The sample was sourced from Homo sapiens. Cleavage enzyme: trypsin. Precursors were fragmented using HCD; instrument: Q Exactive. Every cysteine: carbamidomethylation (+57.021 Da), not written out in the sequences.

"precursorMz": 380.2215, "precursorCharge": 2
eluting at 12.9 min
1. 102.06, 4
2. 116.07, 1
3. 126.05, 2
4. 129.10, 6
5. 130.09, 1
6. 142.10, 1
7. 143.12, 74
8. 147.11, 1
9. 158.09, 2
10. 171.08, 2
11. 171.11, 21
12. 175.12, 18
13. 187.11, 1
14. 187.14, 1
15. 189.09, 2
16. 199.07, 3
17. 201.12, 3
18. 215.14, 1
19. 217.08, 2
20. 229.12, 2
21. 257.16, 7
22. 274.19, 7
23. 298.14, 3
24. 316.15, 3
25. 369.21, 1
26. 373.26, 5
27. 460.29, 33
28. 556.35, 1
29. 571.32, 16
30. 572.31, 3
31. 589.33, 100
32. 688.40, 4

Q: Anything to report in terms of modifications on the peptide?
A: Negative.

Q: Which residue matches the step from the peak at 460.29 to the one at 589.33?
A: The distance between the peaks is 129.04, which fits the residue mass of glutamate (E), 129.04.

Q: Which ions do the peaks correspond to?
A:
175.12	y1+ +R
274.19	y2+ +V
373.26	y3+ +V
460.29	y4+ +S
589.33	y5+ +E
688.40	y6+ +V
171.11	b2+ +AV
158.09	y1-NH3+
257.16	y2-NH3+
571.32	y5-H2O+
572.31	y5-NH3+
143.12	a2+
187.11	internal-SV
189.09	internal-ES-CO
199.07	internal-ES-H2O
201.12	internal-VE-CO
217.08	internal-ES
229.12	internal-VE
298.14	internal-VES-H2O
316.15	internal-VES
102.06	immonium E

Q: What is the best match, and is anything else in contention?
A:
1. AVESVVR, probability 99%

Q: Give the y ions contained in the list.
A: y1, y2, y3, y4, y5 and y6.

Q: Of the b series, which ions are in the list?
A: b2.

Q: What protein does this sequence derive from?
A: Chloride channel protein ClC-Kb (CLCNKB, P51801), residues 70 to 76; the same sequence is also encoded elsewhere (other genes: 1).